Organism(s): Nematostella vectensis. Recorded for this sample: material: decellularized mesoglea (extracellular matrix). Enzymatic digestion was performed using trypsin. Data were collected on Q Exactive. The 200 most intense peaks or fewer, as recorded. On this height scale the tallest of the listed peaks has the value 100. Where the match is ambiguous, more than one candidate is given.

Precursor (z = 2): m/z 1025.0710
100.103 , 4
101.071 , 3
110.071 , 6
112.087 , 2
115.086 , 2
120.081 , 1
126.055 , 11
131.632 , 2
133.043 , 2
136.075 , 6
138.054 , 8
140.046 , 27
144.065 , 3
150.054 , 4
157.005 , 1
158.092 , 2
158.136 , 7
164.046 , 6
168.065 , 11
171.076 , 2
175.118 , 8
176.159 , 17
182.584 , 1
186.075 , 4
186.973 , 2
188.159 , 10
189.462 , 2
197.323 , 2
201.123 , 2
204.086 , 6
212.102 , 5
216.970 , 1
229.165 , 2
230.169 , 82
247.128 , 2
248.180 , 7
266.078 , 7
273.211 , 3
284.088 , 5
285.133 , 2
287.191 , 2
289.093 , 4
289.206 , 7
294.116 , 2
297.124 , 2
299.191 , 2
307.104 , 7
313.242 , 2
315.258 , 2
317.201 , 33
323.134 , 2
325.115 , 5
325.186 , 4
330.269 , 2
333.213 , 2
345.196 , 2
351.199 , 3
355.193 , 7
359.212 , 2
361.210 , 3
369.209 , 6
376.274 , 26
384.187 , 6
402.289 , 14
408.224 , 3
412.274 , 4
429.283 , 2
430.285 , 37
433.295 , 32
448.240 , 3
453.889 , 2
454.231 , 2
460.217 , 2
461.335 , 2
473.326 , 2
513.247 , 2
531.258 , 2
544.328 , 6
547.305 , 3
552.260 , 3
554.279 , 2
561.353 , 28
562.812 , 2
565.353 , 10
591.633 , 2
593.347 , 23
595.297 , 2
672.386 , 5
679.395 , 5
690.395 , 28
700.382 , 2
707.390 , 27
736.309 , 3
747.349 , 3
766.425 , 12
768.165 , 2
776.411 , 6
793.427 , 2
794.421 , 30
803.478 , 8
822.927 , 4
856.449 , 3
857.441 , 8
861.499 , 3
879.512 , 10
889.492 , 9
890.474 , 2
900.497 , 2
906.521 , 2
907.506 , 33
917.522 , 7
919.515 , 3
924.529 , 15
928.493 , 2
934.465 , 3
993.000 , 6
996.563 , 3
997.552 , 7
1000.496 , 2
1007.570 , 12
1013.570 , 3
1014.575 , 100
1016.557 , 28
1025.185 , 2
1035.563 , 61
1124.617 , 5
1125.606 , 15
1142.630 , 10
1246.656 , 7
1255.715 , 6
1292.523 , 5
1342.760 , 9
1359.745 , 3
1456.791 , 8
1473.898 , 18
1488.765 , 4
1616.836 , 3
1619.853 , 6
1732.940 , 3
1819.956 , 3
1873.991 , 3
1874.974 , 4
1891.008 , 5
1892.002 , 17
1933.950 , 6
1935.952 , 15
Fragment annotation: y1 376.27, y2 433.30, y3 561.35, y4 690.40, y5 803.48, y6 917.52, y7 1014.58, y8 1142.63, y9 1255.72, y10 1342.76, y11 1456.79, y12 1619.85, y13 1732.94, b1 317.20, b2 430.29, b3 593.35, b4 707.39, b5 794.42, b6 907.51, b7 1035.56, b9 1246.66, b10 1359.75, b12 1616.84, y3-NH3 544.33, y4-H2O 672.39, y6-NH3 900.50, y7-H2O 996.56, y7-NH3 997.55, y8-H2O 1124.62, y8-NH3 1125.61, y8-H2O 2+ 562.81, b2-H2O 412.27, b5-H2O 776.41, b6-H2O 889.49, b6-NH3 890.47, a1 289.21, a2 402.29, a3 565.35, a4 679.40, a5 766.43, a6 879.51, a7 1007.57, precursor-NH3 2+ 1016.56, internal SL 201.12, internal PN 212.10, internal PNI 325.19, internal PNIE 454.23, imm. Q 101.07, imm. Y 136.08, tag ion 230.17
Proposed sequence: [TMT6plex]-SLYNSLQPNIEQGK[TMT6plex]
Chance of being right: 99%
Modified residues: a TMT 6/10/11-plex tag on the N-terminus and a TMT 6/10/11-plex tag on K14; Chemical formula: C85[13C]8H151N21[15N]2O28; Explained intensity: 65%; Backbone bonds with an ion: 13 of 13; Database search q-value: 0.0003; Organism: Nematostella vectensis; Observed mass: 2048.127 Da; Order not shown by the fragments: none